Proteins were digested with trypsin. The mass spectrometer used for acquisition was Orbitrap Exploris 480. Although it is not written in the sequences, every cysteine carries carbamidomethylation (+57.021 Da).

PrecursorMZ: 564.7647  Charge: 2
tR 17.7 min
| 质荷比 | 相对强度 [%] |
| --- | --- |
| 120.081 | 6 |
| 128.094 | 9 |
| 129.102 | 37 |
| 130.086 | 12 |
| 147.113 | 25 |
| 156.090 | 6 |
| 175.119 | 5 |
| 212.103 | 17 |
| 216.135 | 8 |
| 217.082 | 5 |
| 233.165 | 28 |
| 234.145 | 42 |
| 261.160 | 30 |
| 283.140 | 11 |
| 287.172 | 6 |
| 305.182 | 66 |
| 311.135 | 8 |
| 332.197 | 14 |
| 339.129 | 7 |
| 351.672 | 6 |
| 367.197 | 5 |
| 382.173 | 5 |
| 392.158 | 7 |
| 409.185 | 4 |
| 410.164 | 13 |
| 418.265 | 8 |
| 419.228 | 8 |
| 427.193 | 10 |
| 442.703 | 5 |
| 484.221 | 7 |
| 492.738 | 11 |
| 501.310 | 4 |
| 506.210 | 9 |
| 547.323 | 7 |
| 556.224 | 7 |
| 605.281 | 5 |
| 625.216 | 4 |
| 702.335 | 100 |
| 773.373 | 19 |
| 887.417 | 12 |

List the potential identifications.
SGPNAPVCNGR - almost certain, 99%

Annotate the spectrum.
y1 175.119; internal PNA 283.140; b4-17 339.129; y6^2 351.672; b5-18 409.185; b5-17 410.164; b5 427.193; y9-17^2 484.221; y9^2 492.738; y4 506.210; y5 605.281; y6 702.335; y7 773.373; y8 887.417

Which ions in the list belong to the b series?
b5.

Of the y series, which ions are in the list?
y1, y4, y5, y6, y7, y8 and y9.

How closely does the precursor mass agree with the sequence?
Using the theoretical m/z of 564.7644, one obtains an error of +0.6 ppm.

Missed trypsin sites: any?
No, none.